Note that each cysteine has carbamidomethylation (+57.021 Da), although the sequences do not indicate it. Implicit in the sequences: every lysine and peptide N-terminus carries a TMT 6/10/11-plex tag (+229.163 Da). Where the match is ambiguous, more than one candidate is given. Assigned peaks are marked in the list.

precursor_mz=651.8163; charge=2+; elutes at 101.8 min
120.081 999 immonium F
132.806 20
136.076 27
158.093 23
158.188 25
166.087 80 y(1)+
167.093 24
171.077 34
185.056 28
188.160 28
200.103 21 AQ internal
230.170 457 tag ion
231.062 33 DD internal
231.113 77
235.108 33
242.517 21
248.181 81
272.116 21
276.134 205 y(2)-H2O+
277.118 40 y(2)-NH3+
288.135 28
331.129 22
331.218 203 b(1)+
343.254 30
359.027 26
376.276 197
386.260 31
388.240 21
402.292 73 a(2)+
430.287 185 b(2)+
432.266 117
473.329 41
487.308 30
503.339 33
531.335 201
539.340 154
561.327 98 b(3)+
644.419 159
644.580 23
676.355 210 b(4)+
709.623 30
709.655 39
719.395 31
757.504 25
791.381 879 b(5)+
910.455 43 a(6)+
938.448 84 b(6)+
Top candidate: TVMDDFAQF
Confidence in the match: secure
PTMs: only the fixed ones
Intensity explained: 68%
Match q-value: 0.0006
Protein match: Albumin (Alb, P07724)
Taxon: Mus musculus
Observed mass: 1301.618 Da
Cleavage: one end was not made by the enzyme

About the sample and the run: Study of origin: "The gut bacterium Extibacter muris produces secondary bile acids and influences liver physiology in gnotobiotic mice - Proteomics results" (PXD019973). This sample is of Mus musculus origin. The sample: material: liver. Cleaved with trypsin. Spectrometer: Q Exactive HF.